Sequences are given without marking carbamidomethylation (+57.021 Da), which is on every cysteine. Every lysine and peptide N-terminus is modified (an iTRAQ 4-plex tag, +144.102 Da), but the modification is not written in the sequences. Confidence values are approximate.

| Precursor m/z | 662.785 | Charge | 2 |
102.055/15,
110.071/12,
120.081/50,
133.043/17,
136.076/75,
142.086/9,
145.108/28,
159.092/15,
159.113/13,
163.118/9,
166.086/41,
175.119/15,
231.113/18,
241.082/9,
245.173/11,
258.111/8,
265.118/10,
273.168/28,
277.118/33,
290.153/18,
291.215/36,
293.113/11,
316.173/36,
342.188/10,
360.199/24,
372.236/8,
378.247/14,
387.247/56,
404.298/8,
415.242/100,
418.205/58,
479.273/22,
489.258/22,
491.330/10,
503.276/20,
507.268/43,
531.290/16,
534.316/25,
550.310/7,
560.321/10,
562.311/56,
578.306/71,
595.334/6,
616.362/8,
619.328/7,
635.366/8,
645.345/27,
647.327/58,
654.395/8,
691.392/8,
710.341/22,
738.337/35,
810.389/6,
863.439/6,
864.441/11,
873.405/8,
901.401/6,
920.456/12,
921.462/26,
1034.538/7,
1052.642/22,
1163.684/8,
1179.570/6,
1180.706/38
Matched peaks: y1 (166.086), b2 (273.168), b3 (360.199), b4 (507.268), b5 (578.306), b6 (738.337), b7 (901.401), y2-18 (277.118), b3-18 (342.188), b4-18 (489.258), a2 (245.173), a4 (479.273), a5 (550.310), a6 (710.341), a7 (873.405), immonium E (102.055), immonium F (120.081), immonium C(cam) (133.043), immonium Y (136.076), intact tag (145.108)
Proposed sequence: GASFACYEEF [99%]
Formula: C57[13C]3H81N12[15N]O19S | Explained intensity: 39% | Backbone bonds with an ion: 7 of 9 | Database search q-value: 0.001 | Protein match: Disintegrin and metalloproteinase domain-containing protein 5 (Adam5, Q3TTE0) | Protein positions: 509-518 | Taxon: Mus musculus | Termini: one end was not made by the enzyme | Order taken from the database: G1-A2

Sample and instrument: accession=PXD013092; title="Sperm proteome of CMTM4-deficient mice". Species of origin: Mus musculus. Experimental condition: material: sperm; itraq mix: Cmtm4 knockout and wild type. For digestion, trypsin was used. The peptides were measured on Q Exactive.